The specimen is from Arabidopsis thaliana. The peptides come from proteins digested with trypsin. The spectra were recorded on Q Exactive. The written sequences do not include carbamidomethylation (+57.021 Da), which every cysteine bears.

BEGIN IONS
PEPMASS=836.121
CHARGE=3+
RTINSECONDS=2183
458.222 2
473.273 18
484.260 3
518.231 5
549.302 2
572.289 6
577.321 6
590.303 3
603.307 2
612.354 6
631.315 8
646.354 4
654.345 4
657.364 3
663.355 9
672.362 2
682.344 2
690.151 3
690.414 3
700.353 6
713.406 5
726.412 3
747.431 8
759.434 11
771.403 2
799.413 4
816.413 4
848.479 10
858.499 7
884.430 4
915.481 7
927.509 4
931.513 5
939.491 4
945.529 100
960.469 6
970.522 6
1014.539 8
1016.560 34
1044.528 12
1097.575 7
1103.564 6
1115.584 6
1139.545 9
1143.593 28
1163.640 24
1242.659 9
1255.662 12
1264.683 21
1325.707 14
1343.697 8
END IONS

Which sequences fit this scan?
* VETGMIKPGMVVTFAPTGLTTEVK (99%)

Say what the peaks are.
577.321 y5, 690.414 y6, 747.431 y7, 848.479 y8, 945.529 y9, 473.273 y9^2, 1016.560 y10, 1163.640 y11, 1264.683 y12, 518.231 b5, 631.315 b6, 1044.528 b10, 1143.593 b11, 1242.659 b12, 1343.697 b13, 672.362 b13^2, 927.509 y9-H2O, 1325.707 b13-H2O, 663.355 b13-H2O^2, 484.260 int PGMVV

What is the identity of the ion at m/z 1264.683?
The peak at m/z 1264.683 belongs to y12, i.e. the last 12 residues (TFAPTGLTTEVK), charge 1+.

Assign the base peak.
The peak at m/z 945.529 comes from y9, that is, the last 9 residues (PTGLTTEVK), charge 1+.